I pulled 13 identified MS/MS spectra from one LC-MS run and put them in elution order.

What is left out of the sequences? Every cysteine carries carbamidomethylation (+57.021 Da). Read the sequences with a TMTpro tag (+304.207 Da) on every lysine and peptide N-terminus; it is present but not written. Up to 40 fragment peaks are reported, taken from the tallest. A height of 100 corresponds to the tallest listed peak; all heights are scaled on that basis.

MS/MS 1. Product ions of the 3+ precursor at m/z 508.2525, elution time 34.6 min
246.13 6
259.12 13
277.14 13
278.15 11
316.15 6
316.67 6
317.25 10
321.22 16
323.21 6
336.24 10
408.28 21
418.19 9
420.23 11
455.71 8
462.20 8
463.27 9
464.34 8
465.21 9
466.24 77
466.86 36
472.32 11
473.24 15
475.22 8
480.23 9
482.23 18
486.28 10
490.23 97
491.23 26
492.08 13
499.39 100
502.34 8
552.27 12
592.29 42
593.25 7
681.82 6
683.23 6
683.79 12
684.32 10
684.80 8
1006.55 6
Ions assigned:
259.12,y4^2+
316.67,y5^2+ +D
466.24,y8^2+ +IGE
552.27,y10^2+ +GD
420.23,b1 +D
592.29,b3 +GD
1006.55,b7
502.34,precursor-H2O^3+
593.25,b3 iso1
Candidate: DGDIGEDEGRR 90%
Chemical formula: C54[13C]7H100N18[15N]2O25; Calculated mass: 1521.7344 Da; Mass error: +0.8 ppm; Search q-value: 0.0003; Taxon: Streptomyces formicae; Observed mass: 1521.736 Da

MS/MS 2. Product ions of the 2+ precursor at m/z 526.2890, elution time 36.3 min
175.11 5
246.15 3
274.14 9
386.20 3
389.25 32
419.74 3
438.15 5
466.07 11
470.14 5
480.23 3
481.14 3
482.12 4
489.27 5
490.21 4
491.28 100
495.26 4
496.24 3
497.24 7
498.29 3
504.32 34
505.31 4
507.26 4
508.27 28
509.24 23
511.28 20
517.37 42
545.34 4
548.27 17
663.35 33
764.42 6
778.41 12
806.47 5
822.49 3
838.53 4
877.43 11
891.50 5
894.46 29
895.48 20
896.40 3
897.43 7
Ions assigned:
175.11,y1 +R
274.14,y2 +V
389.25,y3 +D
545.34,y5 +GV
507.26,b2 +DS
663.35,b4 +GV
778.41,b5 +D
877.43,b6 +V
489.27,b2-H2O
517.37,precursor-H2O^2+
Candidate: DSGVDVR 95%
Chemical formula: C37[13C]7H75N11[15N]2O16; Calculated mass: 1050.5630 Da; Mass error: +0.4 ppm; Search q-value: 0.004; Taxon: Streptomyces formicae; Observed mass: 1050.563 Da

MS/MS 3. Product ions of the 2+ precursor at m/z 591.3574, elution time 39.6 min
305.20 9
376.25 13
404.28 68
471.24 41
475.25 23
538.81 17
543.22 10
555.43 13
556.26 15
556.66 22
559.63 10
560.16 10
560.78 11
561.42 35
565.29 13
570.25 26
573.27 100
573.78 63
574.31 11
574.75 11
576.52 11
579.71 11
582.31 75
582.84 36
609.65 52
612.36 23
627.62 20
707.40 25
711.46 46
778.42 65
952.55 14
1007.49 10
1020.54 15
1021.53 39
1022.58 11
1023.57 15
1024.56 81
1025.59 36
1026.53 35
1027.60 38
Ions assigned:
471.24,y5
570.25,y6 +V
707.40,y7 +H
778.42,y8 +A
404.28,b1 +V
475.25,b2 +A
612.36,b3 +H
711.46,b4 +V
1007.49,b8
376.25,a1
582.31,precursor-H2O^2+
Candidate: VAHVPAAGR 99%
Chemical formula: C46[13C]7H89N15[15N]2O13; Calculated mass: 1180.7001 Da; Mass error: +0.1 ppm; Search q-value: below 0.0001; Taxon: Streptomyces formicae; Observed mass: 1180.700 Da

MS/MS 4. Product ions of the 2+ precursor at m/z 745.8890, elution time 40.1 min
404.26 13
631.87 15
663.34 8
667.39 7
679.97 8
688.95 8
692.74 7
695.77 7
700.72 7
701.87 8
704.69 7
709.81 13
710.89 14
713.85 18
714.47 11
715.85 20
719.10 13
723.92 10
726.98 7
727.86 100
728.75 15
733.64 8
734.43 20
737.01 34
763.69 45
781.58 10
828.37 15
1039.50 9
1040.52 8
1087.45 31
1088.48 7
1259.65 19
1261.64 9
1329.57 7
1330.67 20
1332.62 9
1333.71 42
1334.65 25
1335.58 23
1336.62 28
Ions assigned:
828.37,y8
1087.45,y10 +CV
404.26,b1 +V
663.34,b3 +CV
734.43,b4 +A
1259.65,b9
737.01,precursor-H2O^2+
1088.48,y10 iso1
Candidate: VCVATHSAEGR 90%
Chemical formula: C55[13C]7H104N18[15N]2O20S; Calculated mass: 1489.7632 Da; Mass error: +0.2 ppm; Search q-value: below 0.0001; Taxon: Streptomyces formicae; Observed mass: 1489.763 Da

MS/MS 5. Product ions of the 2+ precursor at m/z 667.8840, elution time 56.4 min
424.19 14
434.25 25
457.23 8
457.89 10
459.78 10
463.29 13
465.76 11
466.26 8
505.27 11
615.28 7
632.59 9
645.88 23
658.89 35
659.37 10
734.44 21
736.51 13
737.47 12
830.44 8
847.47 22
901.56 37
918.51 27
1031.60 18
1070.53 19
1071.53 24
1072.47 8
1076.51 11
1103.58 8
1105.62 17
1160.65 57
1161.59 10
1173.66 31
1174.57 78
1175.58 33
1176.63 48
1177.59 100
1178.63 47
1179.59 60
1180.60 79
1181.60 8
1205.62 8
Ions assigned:
830.44,y7
901.56,y8 +A
434.25,b1 +E
505.27,b2 +A
734.44,b4 +TQ
847.47,b5 +L
918.51,b6 +A
1031.60,b7 +L
1160.65,b8 +E
658.89,precursor-H2O^2+
1161.59,b8 iso1
Candidate: EATQLALER 99%
Chemical formula: C51[13C]7H100N14[15N]2O19; Calculated mass: 1333.7526 Da; Mass error: +0.6 ppm; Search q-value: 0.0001; Observed mass: 1333.753 Da

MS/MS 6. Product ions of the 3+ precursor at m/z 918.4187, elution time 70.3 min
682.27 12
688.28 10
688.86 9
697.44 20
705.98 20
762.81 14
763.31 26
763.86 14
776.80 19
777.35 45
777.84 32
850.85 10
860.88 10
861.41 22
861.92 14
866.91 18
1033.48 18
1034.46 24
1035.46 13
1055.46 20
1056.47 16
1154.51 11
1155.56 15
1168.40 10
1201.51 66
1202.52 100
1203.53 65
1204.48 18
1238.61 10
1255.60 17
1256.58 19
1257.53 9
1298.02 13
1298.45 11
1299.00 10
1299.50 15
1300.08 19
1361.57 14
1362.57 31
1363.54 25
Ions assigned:
1033.48,y8
1201.51,y10 +PA
1361.57,y11 +C
682.27,b3 +DYV
1055.46,b7
1154.51,b8 +V
1255.60,b9 +T
777.35,b11^2+ +HC
860.88,b13^2+ +PA
1238.61,b9-NH3
1056.47,b7 iso1
Candidate: DYVNGSDVTHCPAPCFGYSFR 90%
Chemical formula: C115[13C]7H174N30[15N]2O37S2; Calculated mass: 2752.2335 Da; Mass error: +0.3 ppm; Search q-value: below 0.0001; Taxon: Streptomyces formicae; Observed mass: 2752.234 Da

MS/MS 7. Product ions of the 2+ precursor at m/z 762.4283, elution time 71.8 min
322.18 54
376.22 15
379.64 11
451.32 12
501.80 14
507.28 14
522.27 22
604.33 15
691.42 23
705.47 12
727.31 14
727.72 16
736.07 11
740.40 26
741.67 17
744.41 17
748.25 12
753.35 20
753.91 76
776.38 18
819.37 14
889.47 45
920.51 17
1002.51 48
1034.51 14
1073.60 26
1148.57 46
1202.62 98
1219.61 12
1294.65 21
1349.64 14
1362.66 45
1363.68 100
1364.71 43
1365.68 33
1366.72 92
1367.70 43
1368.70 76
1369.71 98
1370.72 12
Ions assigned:
322.18,y2 +FR
451.32,y3 +E
522.27,y4 +A
819.37,y7 +ALI
920.51,y8 +T
1034.51,y9 +N
1148.57,y10 +N
376.22,b1 +A
604.33,b3 +NN
705.47,b4 +T
776.38,b5 +A
889.47,b6 +L
1002.51,b7 +I
1073.60,b8 +A
1202.62,b9 +E
1349.64,b10 +F
753.35,precursor-H2O^2+
Candidate: ANNTALIAEFR 99%
Chemical formula: C61[13C]7H111N17[15N]2O20; Calculated mass: 1522.8428 Da; Mass error: -0.5 ppm; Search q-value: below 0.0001; Taxon: Streptomyces formicae; Observed mass: 1522.842 Da

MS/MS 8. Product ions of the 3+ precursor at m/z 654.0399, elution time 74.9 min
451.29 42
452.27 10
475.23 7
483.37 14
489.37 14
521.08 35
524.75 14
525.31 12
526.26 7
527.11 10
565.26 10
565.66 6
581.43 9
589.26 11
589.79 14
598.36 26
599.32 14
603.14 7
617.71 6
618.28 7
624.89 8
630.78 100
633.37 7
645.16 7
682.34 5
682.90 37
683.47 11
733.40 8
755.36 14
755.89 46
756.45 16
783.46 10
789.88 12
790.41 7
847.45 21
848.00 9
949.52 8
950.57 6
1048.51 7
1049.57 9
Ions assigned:
451.29,y1 +K
598.36,y2 +F
783.46,y4 +GQ
581.43,b2 +YI
949.52,b6
475.23,b6^2+
1048.51,b7 +V
524.75,b7^2+
589.79,b8^2+ +E
755.89,b11^2+ +GQF
452.27,y1 iso1
Candidate: YIAPAEVEGQFK 90%
Chemical formula: C79[13C]14H144N16[15N]4O25; Calculated mass: 1959.0963 Da; Mass error: +0.8 ppm; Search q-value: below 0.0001; Observed mass: 1959.098 Da

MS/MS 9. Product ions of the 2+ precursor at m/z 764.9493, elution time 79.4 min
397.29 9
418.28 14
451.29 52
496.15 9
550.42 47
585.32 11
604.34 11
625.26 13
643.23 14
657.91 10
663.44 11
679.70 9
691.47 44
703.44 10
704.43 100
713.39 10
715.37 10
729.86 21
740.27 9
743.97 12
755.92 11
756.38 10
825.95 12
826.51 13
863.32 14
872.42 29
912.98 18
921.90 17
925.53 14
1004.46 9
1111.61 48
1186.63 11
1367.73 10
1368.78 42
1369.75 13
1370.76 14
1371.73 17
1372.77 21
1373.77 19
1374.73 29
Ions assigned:
585.32,y6
713.39,y7 +Q
826.51,y8 +L
925.53,y9 +V
1111.61,y10 +W
418.28,b1 +L
604.34,b2 +W
703.44,b3 +V
1186.63,b8
397.29,y4-NH3
755.92,precursor-H2O^2+
Candidate: LWVLQGNAPAR 99%
Chemical formula: C64[13C]7H114N18[15N]2O17; Calculated mass: 1527.8846 Da; Mass error: -0.4 ppm; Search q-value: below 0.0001; Taxon: Streptomyces formicae; Observed mass: 1527.884 Da

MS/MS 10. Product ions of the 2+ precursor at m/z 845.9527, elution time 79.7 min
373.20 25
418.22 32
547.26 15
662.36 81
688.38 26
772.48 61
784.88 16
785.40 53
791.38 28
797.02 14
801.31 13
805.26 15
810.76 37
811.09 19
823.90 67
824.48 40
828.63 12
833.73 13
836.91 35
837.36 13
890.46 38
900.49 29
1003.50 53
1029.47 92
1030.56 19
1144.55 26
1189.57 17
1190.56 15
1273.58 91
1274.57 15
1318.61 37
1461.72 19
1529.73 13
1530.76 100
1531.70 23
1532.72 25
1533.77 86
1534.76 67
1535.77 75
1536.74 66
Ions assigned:
373.20,y3 +TPR
688.38,y5 +WE
801.31,y6 +L
900.49,y7 +V
1029.47,y8 +E
1144.55,y9 +D
1273.58,y10 +E
418.22,b1 +I
547.26,b2 +E
662.36,b3 +D
791.38,b4 +E
890.46,b5 +V
1003.50,b6 +L
1189.57,b7 +W
1318.61,b8 +E
836.91,precursor-H2O^2+
1030.56,y8 iso1
1190.56,b7 iso1
1274.57,y10 iso1
Candidate: IEDEVLWETPR 99%
Chemical formula: C70[13C]7H120N16[15N]2O24; Calculated mass: 1689.8898 Da; Mass error: +0.6 ppm; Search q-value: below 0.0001; Taxon: Streptomyces formicae; Observed mass: 1689.891 Da

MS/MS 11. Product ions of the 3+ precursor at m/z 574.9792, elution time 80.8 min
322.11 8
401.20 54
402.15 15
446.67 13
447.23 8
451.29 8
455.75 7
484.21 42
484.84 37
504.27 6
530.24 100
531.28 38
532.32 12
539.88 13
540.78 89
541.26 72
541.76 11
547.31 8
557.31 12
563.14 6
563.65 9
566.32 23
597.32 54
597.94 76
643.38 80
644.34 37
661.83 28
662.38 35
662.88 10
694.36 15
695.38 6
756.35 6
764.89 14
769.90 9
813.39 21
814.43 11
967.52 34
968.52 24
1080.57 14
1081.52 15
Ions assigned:
401.20,y3 +PER
530.24,y4 +E
643.38,y5 +I
322.11,y5^2+
756.35,y6 +L
813.39,y7 +G
694.36,b3 +FLE
455.75,b5^2+ +SE
967.52,b6 +G
484.21,b6^2+
1080.57,b7 +L
540.78,b7^2+
597.32,b8^2+ +I
661.83,b9^2+ +E
547.31,b2-H2O
402.15,y3 iso1
531.28,y4 iso1
644.34,y5 iso1
695.38,b3 iso1
814.43,y7 iso1
968.52,b6 iso1
Candidate: FLESEGLIEPER 99%
Chemical formula: C71[13C]7H124N16[15N]2O25; Calculated mass: 1721.9161 Da; Mass error: -0.2 ppm; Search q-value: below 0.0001; Taxon: Streptomyces formicae; Observed mass: 1721.916 Da

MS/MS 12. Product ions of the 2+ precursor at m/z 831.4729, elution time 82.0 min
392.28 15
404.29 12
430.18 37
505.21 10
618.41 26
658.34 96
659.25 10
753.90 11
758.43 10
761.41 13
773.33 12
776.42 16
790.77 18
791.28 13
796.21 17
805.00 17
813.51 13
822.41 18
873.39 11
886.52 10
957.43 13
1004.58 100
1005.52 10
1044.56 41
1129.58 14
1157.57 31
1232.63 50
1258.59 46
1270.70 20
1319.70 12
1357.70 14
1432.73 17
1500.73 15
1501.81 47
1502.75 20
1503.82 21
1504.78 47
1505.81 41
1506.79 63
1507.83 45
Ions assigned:
430.18,y4
658.34,y6 +VE
773.33,y7 +D
886.52,y8 +I
957.43,y9 +A
1044.56,y10 +S
1157.57,y11 +L
1270.70,y12 +I
392.28,b1 +S
505.21,b2 +I
618.41,b3 +L
776.42,b5 +SA
1004.58,b7 +ID
1232.63,b9 +VE
1319.70,b10 +S
758.43,b5-H2O
822.41,precursor-H2O^2+
659.25,y6 iso1
1005.52,b7 iso1
Candidate: SILSAIDVESPAR 99%
Chemical formula: C66[13C]7H125N17[15N]2O24; Calculated mass: 1660.9320 Da; Mass error: -0.5 ppm; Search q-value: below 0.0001; Taxon: Streptomyces formicae; Observed mass: 1660.931 Da

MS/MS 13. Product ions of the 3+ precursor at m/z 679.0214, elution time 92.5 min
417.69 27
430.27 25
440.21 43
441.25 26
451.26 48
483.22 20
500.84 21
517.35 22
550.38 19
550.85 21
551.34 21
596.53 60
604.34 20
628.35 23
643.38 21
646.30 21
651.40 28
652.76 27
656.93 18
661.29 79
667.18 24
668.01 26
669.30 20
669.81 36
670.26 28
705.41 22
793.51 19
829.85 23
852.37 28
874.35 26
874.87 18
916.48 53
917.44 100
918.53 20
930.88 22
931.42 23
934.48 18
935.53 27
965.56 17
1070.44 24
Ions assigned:
430.27,y4
517.35,y5 +S
1070.44,y9
604.34,b3 +DAL
705.41,b4 +T
852.37,b5 +F
965.56,b6 +L
874.35,b13^2+
930.88,b14^2+ +L
656.93,y11-H2O^2+
669.30,b9-H2O^2+
829.85,b12-H2O^2+
Candidate: DALTFLDQM[Oxidation]YSAALR 90%
Chemical formula: C84[13C]7H144N20[15N]2O28S; Calculated mass: 2034.0417 Da; Mass error: +0.3 ppm; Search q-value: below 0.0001; Taxon: Streptomyces formicae; Observed mass: 2034.042 Da

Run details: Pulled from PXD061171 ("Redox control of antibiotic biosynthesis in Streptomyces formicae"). This sample is of Streptomyces formicae origin. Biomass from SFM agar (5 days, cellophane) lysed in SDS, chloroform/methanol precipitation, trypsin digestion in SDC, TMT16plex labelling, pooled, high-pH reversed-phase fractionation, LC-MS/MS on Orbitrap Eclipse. Experimental condition: material: whole-cell biomass; medium: SFM agar; time: 5 days growth. The proteins were cleaved with trypsin. The spectra come from Orbitrap Eclipse, and fragmentation was by CID. Fragment masses are of low resolution, good to about 0.5 m/z.